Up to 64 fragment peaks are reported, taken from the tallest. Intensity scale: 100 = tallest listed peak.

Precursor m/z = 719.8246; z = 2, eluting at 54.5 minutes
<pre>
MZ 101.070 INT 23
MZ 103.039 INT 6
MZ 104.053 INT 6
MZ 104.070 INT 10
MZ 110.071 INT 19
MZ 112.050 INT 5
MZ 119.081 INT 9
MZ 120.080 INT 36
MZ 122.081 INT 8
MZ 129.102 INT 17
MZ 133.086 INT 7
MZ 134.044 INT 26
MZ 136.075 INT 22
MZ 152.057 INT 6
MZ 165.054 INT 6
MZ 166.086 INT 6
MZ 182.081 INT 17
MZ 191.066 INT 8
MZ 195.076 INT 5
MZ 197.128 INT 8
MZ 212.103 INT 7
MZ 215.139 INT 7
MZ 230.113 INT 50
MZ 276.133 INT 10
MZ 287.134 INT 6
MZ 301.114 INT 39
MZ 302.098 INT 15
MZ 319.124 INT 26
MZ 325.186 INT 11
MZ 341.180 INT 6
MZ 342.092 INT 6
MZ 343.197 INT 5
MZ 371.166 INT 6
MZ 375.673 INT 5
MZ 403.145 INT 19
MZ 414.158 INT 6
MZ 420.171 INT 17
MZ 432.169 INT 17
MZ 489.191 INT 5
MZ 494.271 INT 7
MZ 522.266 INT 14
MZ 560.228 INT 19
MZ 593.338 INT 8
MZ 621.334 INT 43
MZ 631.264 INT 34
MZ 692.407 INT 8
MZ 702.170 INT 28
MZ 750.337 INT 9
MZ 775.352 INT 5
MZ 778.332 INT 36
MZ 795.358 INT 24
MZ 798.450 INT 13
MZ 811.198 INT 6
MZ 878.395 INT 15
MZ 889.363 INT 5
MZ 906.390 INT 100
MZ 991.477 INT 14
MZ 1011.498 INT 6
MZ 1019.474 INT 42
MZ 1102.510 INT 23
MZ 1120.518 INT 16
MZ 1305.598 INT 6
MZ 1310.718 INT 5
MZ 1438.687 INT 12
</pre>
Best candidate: MYHGAAFQLTQGD
Confidence: firm
Explained intensity: 70%
Bond coverage: 10 of 12
Species: Homo sapiens
Precursor neutral mass: 1437.635 Da
Residues the ladder does not order: M1-H3
Interpreted peaks:
<pre>
MZ 101.070 INT 23 <immonium Q>
MZ 103.039 INT 6 <?>
MZ 104.053 INT 6 <immonium M>
MZ 104.070 INT 10 <?>
MZ 110.071 INT 19 <immonium H>
MZ 112.050 INT 5 <?>
MZ 119.081 INT 9 <?>
MZ 120.080 INT 36 <immonium F>
MZ 122.081 INT 8 <?>
MZ 129.102 INT 17 <?>
MZ 133.086 INT 7 <?>
MZ 134.044 INT 26 <y1>
MZ 136.075 INT 22 <immonium Y>
MZ 152.057 INT 6 <?>
MZ 165.054 INT 6 <?>
MZ 166.086 INT 6 <?>
MZ 182.081 INT 17 <?>
MZ 191.066 INT 8 <y2>
MZ 195.076 INT 5 <?>
MZ 197.128 INT 8 <int LT-H2O>
MZ 212.103 INT 7 <int TQ-H2O>
MZ 215.139 INT 7 <int LT>
MZ 230.113 INT 50 <int TQ>
MZ 276.133 INT 10 <int FQ>
MZ 287.134 INT 6 <int TQG>
MZ 301.114 INT 39 <y3-H2O>
MZ 302.098 INT 15 <y3-NH3>
MZ 319.124 INT 26 <y3>
MZ 325.186 INT 11 <int QLT-H2O>
MZ 341.180 INT 6 <?>
MZ 342.092 INT 6 <?>
MZ 343.197 INT 5 <int QLT>
MZ 371.166 INT 6 <?>
MZ 375.673 INT 5 <?>
MZ 403.145 INT 19 <y4-NH3>
MZ 414.158 INT 6 <b3-H2O>
MZ 420.171 INT 17 <y4>
MZ 432.169 INT 17 <b3>
MZ 489.191 INT 5 <b4>
MZ 494.271 INT 7 <?>
MZ 522.266 INT 14 <?>
MZ 560.228 INT 19 <b5>
MZ 593.338 INT 8 <?>
MZ 621.334 INT 43 <?>
MZ 631.264 INT 34 <b6>
MZ 692.407 INT 8 <?>
MZ 702.170 INT 28 <?>
MZ 750.337 INT 9 <a7>
MZ 775.352 INT 5 <?>
MZ 778.332 INT 36 <b7>
MZ 795.358 INT 24 <?>
MZ 798.450 INT 13 <?>
MZ 811.198 INT 6 <?>
MZ 878.395 INT 15 <a8>
MZ 889.363 INT 5 <b8-NH3>
MZ 906.390 INT 100 <b8>
MZ 991.477 INT 14 <a9>
MZ 1011.498 INT 6 <?>
MZ 1019.474 INT 42 <b9>
MZ 1102.510 INT 23 <b10-H2O>
MZ 1120.518 INT 16 <b10>
MZ 1305.598 INT 6 <b12>
MZ 1310.718 INT 5 <?>
MZ 1438.687 INT 12 <?>
</pre>

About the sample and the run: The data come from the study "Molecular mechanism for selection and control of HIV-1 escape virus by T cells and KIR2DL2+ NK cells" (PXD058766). The study's record names Homo sapiens and Human immunodeficiency virus 1. Recorded for this sample: strain: CD4.221-C*12:02; material: B lymphoblastoid cells; treatment: HIV-1 NL4-3 infection; genotype: virus wild type; time: 3 days post infection; extract: HLA class I peptides (W6/32 immunoprecipitation); fraction: odd fraction pool. The spectra come from peptides that were not subjected to protease digestion. Acquisition instrument: Q Exactive HF.